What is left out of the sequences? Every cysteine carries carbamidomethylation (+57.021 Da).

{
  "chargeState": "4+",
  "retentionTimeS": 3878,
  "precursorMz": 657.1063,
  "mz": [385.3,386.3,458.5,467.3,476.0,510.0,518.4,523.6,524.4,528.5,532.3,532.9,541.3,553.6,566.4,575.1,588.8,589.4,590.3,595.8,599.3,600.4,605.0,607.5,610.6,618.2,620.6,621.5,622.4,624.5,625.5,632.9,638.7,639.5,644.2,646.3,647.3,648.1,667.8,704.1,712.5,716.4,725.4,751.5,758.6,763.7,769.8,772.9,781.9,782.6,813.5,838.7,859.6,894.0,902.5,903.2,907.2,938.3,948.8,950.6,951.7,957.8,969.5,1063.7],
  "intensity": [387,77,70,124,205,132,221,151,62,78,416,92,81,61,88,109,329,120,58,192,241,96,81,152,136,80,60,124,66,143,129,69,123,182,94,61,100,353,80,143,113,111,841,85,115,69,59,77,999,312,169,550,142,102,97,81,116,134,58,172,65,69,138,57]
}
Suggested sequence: SNK(+8)HIYAQIIDDNK(+8)GVTLAQASSK(+8)
Match probability: 0.99
Alternatives: nothing close
Modified residues: a heavy SILAC label on K3, a heavy SILAC label on K14 and a heavy SILAC label on K24
Monoisotopic mass: 2624.3984 Da
Intensity explained: 53%
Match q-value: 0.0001
Species: Staphylococcus aureus
Measured neutral mass: 2624.396 Da
Order not shown by the fragments: S1-K3, H4-Y6, N13-K14, G15-V16, Q20-K24
Peak labels: {"781.9": "y15²⁺", "725.4": "y14²⁺", "838.7": "y16²⁺", "532.3": "b9²⁺", "588.8": "b10²⁺", "599.3": "y6", "476.0": "b8²⁺", "950.6": "b8", "813.5": "y8", "704.1": "b12²⁺", "969.5": "y10", "610.6": "y12²⁺", "938.3": "y18²⁺", "907.2": "b16²⁺", "712.5": "y7", "902.5": "y17²⁺", "600.4": "y6 isotope", "751.5": "b6", "667.8": "y13²⁺", "528.5": "y5", "763.7": "y21³⁺", "957.8": "b17²⁺", "951.7": "b8 isotope", "646.3": "b11²⁺", "1063.7": "b9"}

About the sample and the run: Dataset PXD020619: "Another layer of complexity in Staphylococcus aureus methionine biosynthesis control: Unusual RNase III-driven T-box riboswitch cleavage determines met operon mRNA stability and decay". The sample is from Staphylococcus aureus subsp. aureus str. Newman. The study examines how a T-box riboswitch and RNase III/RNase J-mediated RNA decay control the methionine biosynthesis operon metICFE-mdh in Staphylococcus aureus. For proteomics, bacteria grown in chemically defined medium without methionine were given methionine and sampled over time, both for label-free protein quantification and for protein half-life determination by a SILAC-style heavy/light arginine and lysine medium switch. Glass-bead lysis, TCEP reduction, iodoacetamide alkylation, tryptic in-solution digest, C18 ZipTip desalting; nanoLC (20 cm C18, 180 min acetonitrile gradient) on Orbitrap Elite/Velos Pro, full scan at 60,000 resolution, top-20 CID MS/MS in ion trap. Proteins were cut into peptides with trypsin. Ion dissociation was performed by CID. Fragment tolerance: 0.5 m/z.